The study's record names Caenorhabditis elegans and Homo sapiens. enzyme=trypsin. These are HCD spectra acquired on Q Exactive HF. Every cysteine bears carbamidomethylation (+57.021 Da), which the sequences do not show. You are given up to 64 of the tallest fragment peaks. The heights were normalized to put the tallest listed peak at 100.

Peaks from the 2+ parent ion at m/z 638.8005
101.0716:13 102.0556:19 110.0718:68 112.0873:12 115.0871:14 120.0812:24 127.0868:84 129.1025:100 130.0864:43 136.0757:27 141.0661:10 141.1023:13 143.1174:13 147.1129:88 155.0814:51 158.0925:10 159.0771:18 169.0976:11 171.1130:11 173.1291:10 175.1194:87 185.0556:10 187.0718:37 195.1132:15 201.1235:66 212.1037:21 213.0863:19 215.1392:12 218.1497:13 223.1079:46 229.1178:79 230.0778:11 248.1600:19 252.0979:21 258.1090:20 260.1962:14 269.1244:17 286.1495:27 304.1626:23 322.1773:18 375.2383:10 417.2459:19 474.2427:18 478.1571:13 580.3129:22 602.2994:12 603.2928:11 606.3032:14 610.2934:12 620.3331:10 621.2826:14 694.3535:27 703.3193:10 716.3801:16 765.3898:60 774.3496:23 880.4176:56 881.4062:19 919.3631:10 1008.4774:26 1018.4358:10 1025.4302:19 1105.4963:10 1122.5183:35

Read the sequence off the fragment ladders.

Precursor: m/z 638.8005; charge: 2+; neutral mass: 1275.586 Da.

y ladder, read from the C-terminal end, beginning with water plus a proton (19.018):
y1 175.1194: +156.1016 = R
y2 304.1626: +129.0432 = E
y3 417.2459: +113.0833 = L/I
y4 580.3129: +163.0670 = Y
y5 694.3535: +114.0406 = N
y6 765.3898: +71.0363 = A
y7 880.4176: +115.0278 = D
y8 1008.4774: +128.0598 = Q
y9 1122.5183: +114.0409 = N
From: last y ion; to: whole peptide (MH+); difference: 154.08 = tentatively G + P, order unknown

b series, reading in from the N-terminus, initial value a proton (1.007):
b2 155.0814: +154.0741 = tentatively G + P, order unknown
b3 269.1244: +114.0430 = N

Reading, N- to C-terminus: {154.0741}NQDANYLER (unresolved stretches are given as masses). L stands for leucine or isoleucine, which have the same mass.

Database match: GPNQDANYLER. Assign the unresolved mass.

- GP: calculated 154.074, observed 154.0741
Its calculated mass is 1275.584 Da, and the precursor gives 1275.586.

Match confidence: very high
Peak assignments: 101.0716 (immonium Q), 102.0556 (immonium E), 112.0873 (immonium R-NH3), 127.0868 (a2), 136.0757 (immonium Y), 155.0814 (b2), 158.0925 (y1-NH3), 175.1194 (y1), 252.0979 (b3-NH3), 269.1244 (b3), 286.1495 (y2-H2O), 304.1626 (y2), 417.2459 (y3), 580.3129 (y4), 610.2934 (y10 2+), 694.3535 (y5), 765.3898 (y6), 880.4176 (y7), 1008.4774 (y8), 1105.4963 (y9-NH3), 1122.5183 (y9)